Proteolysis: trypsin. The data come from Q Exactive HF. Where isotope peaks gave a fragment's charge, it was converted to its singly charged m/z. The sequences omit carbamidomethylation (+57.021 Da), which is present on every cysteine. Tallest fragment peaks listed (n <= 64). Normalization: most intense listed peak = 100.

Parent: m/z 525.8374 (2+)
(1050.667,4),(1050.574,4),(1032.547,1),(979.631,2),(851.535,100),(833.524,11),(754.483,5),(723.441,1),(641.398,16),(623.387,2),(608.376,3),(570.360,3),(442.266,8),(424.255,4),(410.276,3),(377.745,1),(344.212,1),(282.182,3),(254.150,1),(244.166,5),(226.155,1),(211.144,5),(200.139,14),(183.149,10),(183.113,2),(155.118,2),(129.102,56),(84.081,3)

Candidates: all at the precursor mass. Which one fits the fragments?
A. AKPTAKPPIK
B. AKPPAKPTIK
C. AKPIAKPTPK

C: AKPIAKPTPK.

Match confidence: secure, 99%
Fragment ions: 244.166 -> y2; 442.266 -> y4; 570.360 -> y5; 641.398 -> y6; 754.483 -> y7; 377.745 -> y7(2+); 851.535 -> y8; 979.631 -> y9; 200.139 -> b2; 410.276 -> b4; 129.102 -> y1-H2O; 226.155 -> y2-H2O; 424.255 -> y4-H2O; 623.387 -> y6-H2O; 833.524 -> y8-H2O; 183.113 -> b2-NH3; 1050.667 -> prec; 183.149 -> int(PI-CO); 211.144 -> int(PI); 282.182 -> int(PIA); 608.376 -> int(PIAKPT); 84.081 -> imm(K-NH3)